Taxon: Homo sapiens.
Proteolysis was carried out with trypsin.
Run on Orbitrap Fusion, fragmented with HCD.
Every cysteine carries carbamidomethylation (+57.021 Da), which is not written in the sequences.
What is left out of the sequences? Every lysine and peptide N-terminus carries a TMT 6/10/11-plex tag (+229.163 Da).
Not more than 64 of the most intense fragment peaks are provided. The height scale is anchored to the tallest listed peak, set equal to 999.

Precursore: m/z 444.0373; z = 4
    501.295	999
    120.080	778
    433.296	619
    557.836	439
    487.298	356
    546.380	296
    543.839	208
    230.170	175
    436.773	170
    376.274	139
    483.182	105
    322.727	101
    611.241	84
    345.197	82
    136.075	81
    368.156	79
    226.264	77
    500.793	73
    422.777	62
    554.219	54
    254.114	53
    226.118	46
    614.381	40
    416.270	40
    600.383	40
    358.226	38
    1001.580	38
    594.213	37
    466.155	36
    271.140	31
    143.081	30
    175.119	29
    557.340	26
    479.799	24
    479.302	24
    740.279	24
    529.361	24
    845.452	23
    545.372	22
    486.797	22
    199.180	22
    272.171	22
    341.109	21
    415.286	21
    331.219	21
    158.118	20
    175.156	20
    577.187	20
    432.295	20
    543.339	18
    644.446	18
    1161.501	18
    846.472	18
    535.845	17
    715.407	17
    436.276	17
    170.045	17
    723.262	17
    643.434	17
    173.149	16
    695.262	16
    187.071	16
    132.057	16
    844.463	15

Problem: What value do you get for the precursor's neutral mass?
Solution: (m/z − 1.00728) × 4 = 1772.120 Da.

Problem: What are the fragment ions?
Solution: y1 +K 376.274 | y2 +G 433.296 | y3 +I 546.380 | b2 +GK 644.446 | b2²⁺ 322.727 | b4²⁺ +PM 436.773 | b5 +E 1001.580 | b5²⁺ 501.295 | b6²⁺ +L 557.836 | b7²⁺ +I 614.381 | y2-H2O 415.286 | y2-NH3 416.270 | tag ion 230.170

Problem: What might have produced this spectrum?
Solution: GKPMELIIGK
Probability: 0.99

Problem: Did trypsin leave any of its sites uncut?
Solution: It has none.

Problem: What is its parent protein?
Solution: AH receptor-interacting protein (AIP, O00170), residues 57 to 66.

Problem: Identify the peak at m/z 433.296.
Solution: The peak at m/z 433.296 is assigned to y2, which represents the last 2 residues (GK), charge 1+.